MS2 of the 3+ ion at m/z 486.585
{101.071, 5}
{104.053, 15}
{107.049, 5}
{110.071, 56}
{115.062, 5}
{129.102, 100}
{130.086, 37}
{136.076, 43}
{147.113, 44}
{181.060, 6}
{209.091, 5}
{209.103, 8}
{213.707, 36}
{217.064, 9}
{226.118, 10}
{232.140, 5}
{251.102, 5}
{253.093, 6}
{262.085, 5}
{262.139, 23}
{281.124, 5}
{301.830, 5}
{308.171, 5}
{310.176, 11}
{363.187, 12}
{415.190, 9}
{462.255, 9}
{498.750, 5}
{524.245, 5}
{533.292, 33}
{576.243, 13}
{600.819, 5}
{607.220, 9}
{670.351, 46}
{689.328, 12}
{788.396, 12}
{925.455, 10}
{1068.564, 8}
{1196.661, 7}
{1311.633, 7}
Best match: M[Oxidation]NKGELVHAVTDK [very high]
Modifications: oxidation on M1
Theoretical neutral mass: 1456.7344 Da
Backbone bonds with an ion: 10 of 12
Taxon: Synechocystis sp.
Observed mass: 1456.733 Da
Stretches of unproven order: M1-N2, G4-E5
Ions assigned: y(1)-H2O 129.102; Imm-H 110.071; y(6) 670.351; y(1) 147.113; y(1)-NH3 130.086; y(5) 533.292; y(2) 262.139; Imm-M 104.053; b(5) 576.243; y(3) 363.187; b(7) 788.396; b(6) 689.328; b(8) 925.455; y(4) 462.255; y(10) 1068.564; int. HA 209.103; y(11) 1196.661; b(12) 1311.633; b(2) 262.085; int. VHA 308.171; b(9)++ 498.750

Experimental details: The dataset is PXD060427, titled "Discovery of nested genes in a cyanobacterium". The origin of the sample is Synechocystis sp. PCC 6803. Sample details: strain: PCC 6803 wild type; material: cells; genotype: wild type carrying rhamnose-inducible FLAG-tagged protein plasmid; medium: CD medium, high-density cultivation; time: 24 h after rhamnose induction; extract: anti-FLAG co-immunoprecipitation eluate. The proteins had been digested by trypsin. Source instrument: Q Exactive HF. These are deconvoluted peaks, so an ion of higher charge, the precursor included, can appear at its 1+ m/z.